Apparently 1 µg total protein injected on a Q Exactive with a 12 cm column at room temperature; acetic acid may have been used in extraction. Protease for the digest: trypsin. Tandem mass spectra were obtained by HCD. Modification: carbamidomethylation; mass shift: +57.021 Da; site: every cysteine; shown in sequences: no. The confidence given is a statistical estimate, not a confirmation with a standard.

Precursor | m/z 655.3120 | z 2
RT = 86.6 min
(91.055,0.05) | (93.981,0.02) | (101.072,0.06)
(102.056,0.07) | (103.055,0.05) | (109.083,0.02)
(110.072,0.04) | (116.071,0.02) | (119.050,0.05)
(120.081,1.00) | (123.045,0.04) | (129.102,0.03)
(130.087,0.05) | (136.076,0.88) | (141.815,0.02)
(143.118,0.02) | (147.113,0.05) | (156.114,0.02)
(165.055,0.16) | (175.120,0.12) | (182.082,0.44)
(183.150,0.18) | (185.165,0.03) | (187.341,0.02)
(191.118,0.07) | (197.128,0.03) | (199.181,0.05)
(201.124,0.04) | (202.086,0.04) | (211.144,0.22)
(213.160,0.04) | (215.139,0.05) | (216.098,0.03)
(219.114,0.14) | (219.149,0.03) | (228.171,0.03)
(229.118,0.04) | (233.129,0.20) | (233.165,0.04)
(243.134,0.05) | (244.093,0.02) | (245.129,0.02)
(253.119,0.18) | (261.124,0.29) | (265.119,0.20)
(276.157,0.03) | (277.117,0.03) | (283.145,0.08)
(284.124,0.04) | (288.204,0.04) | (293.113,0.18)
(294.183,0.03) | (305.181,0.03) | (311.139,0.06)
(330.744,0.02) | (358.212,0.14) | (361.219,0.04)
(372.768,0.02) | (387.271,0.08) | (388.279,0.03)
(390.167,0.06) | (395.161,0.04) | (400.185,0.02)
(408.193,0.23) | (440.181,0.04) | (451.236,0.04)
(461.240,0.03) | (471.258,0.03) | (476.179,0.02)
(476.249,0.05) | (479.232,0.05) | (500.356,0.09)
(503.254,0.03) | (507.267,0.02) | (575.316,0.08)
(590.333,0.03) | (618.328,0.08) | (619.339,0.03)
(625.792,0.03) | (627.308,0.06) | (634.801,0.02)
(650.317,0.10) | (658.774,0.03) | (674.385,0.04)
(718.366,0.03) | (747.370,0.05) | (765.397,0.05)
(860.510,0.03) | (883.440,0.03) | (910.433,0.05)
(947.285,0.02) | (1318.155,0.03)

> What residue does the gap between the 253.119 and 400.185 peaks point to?
They sit 147.066 apart, and that matches phenylalanine (F) (residue mass 147.068).

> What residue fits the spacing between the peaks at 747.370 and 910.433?
Peak-to-peak difference 163.063; matches tyrosine (Y), residue mass 163.063.

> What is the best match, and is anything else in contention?
YEPLFPYFAY (confidence 99%)

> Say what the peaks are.
imm E = 102.056, imm F = 120.081, imm Y = 136.076, y1 = 182.082, int. PL-CO = 183.150, int. FA-CO = 191.118, int. PL = 211.144, int. FA = 219.114, int. PY-CO = 233.129, int. FP = 245.129, y2 = 253.119, int. PY = 261.124, a2 = 265.119, int. YF-CO = 283.145, b2 = 293.113, int. YF = 311.139, int. PLF = 358.212, b3 = 390.167, y3 = 400.185, int. FPY = 408.193, int. PYFA = 479.232, b4 = 503.254, int. PLFPY = 618.328, b5 = 650.317, b6 = 747.370, int. PLFPYF = 765.397, b7 = 910.433

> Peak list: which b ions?
b2, b3, b4, b5, b6 and b7.

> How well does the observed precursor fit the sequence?
Theory gives m/z 655.3106; the error is then +2.1 ppm.